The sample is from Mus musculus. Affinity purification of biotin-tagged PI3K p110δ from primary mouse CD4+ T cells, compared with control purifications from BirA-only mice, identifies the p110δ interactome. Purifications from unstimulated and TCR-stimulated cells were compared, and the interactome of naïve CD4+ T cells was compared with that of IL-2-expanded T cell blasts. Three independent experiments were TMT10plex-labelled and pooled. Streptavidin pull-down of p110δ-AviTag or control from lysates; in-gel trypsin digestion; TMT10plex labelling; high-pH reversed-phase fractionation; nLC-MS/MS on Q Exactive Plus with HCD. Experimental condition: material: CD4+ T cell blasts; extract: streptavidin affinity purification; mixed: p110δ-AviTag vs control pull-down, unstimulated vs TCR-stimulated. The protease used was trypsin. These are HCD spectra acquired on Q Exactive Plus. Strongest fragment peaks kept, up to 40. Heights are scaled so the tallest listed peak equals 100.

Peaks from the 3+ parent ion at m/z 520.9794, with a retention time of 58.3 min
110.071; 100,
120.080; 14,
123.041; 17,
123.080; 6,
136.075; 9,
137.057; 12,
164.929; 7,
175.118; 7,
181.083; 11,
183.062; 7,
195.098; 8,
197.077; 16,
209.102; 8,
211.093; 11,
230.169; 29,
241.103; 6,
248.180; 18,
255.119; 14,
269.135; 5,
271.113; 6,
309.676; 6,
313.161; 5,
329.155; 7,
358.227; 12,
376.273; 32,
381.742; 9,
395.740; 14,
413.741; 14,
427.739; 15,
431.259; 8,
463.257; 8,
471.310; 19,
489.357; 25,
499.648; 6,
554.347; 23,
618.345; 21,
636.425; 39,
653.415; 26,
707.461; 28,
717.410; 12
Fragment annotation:
ion	m/z
y1	376.273
y2	489.357
y3	636.425
y4	707.461
b1	358.227
b2	471.310
b3	618.345
b4	717.410
b5²⁺	427.739
b6²⁺	463.257
b3-CH4SO	554.347
b4-CH4SO	653.415
parent-CH4SO³⁺	499.648
int HA	209.102
H immonium	110.071
F immonium	120.080
intact tag	230.169
Best match: (+229.16)-QLM(+15.99)VHAFIK(+229.16)
Probability correct: 0.99
Also possible: -
Molecular formula: C67[13C]8H123N15[15N]2O16S | Mass error: -6.4 ppm | Matched intensity: 65% | Bond coverage: 8 of 8 | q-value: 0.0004 | Source protein: Dual specificity mitogen-activated protein kinase kinase 1 (Map2k1, P31938) | Neutral mass: 1559.916 Da | Order not shown by the fragments: none